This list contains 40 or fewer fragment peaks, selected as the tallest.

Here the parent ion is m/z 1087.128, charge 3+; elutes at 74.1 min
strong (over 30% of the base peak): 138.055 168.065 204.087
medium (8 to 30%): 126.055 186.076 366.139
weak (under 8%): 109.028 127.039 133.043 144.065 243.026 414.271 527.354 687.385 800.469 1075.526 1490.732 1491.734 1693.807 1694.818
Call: NSTLC[+57.0215]DLC[+57.0215]IGPLK carrying about 1769 Da of N-glycan of unsettled composition (confidence 90%)
Matched peaks:
m/z 133.043: imm(C(cam))
m/z 138.055: ox HexNAc fragment
m/z 144.065: ox HexNAc fragment
m/z 168.065: ox HexNAc-2H2O
m/z 186.076: ox HexNAc-H2O
m/z 204.087: ox HexNAc
m/z 366.139: ox HexHexNAc
m/z 414.271: y4
m/z 527.354: y5
m/z 687.385: y6
m/z 800.469: y7
m/z 1075.526: y9
m/z 1490.732: Y0
m/z 1491.734: Y0+i
m/z 1693.807: Y1
m/z 1694.818: Y1+i

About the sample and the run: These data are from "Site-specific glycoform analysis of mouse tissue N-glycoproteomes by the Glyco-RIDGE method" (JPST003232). Sample source (organism): Mus musculus. Sample details: material: spleen. The enzyme used for digestion was trypsin. Data were collected on LTQ Orbitrap Velos.